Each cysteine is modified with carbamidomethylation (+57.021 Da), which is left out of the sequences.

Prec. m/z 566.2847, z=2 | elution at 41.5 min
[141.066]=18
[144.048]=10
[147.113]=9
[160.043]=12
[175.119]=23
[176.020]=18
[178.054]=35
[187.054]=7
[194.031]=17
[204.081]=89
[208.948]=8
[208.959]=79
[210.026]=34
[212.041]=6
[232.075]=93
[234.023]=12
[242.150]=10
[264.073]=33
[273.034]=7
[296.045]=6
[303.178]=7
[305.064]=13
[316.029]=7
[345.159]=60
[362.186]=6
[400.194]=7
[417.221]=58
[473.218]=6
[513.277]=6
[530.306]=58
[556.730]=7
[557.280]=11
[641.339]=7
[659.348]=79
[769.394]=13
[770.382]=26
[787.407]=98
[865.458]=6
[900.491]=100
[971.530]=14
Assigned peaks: 175.119 y1 +R, 303.178 y2 +Q, 417.221 y4 +GG, 530.306 y5 +L, 659.348 y6 +E, 787.407 y7 +Q, 900.491 y8 +L, 971.530 y9 +A, 232.075 b2 +CA, 345.159 b3 +L, 473.218 b4 +Q, 400.194 y4-17, 513.277 y5-17, 641.339 y6-18, 769.394 y7-18, 770.382 y7-17, 204.081 a2, 557.280 p-18^2, 242.150 internal LQ
Candidate sequences:
1) CALQELGGQR, probability 99%
PTMs: only the fixed ones
Chemical formula: C45H78N16O16S
Precursor mass error: +4.1 ppm
Matched intensity: 69%
Cleavages seen: 8 of 9
From protein: CD83 antigen (Cd83, O88324)
Organism: Mus musculus
Observed mass: 1130.555 Da
Order taken from the database: none

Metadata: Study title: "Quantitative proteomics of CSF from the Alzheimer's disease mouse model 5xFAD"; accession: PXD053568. The sample derives from Mus musculus. The study tests how amyloid pathology in the 5xFAD Alzheimer's disease mouse model changes the cerebrospinal fluid proteome, using an improved CSF collection method. CSF from 7-month-old 5xFAD mice and wild-type littermates (n = 5 each) was analysed by label-free LC-MS/MS with both data-dependent and data-independent acquisition. The sample: material: cerebrospinal fluid. Enzyme: trypsin. MS/MS on Q Exactive HF, fragmentation by HCD.